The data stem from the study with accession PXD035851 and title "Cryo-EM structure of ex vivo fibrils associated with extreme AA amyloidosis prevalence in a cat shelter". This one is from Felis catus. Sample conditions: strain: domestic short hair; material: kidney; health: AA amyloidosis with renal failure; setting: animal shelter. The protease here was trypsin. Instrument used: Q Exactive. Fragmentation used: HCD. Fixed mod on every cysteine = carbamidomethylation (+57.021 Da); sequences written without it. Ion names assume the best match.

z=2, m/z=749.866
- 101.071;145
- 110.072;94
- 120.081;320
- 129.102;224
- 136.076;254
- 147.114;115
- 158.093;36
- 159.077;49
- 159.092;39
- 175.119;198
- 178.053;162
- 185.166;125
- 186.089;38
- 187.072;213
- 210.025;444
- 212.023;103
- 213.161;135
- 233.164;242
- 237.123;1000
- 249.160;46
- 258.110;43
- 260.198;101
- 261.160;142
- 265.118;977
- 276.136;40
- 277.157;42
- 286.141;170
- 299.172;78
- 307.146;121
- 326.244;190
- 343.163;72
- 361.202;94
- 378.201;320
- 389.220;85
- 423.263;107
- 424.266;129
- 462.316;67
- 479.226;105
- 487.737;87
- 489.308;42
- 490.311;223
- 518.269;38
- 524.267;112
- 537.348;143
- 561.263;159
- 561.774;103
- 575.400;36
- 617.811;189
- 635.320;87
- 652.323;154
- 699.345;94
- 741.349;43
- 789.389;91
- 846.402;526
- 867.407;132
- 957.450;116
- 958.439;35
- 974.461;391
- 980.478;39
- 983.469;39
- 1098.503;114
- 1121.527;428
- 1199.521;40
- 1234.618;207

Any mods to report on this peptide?
None.

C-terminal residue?
Arginine, i.e. R.

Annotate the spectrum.
m/z 101.071: imm Q
m/z 110.072: imm H
m/z 120.081: imm F
m/z 136.076: imm Y
m/z 158.093: y1-NH3
m/z 159.092: imm W
m/z 175.119: y1
m/z 186.089: internal QG
m/z 233.164: internal LF-CO
m/z 237.123: a2
m/z 249.160: internal YL-CO
m/z 261.160: internal LF
m/z 265.118: b2
m/z 276.136: internal FQ
m/z 277.157: internal YL
m/z 361.202: y2
m/z 378.201: b3
m/z 389.220: internal LFQ
m/z 479.226: b8-H2O++
m/z 487.737: y7++
m/z 524.267: y3
m/z 561.263: y8++
m/z 617.811: y9++
m/z 635.320: b5-H2O
m/z 652.323: y4
m/z 699.345: y10++
m/z 741.349: p-NH3++
m/z 789.389: y5
m/z 846.402: y6
m/z 957.450: b8-H2O
m/z 958.439: b8-NH3
m/z 974.461: y7
m/z 1121.527: y8
m/z 1234.618: y9

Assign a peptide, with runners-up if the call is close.
TYLFQGHQYWR
Posterior probability: 99%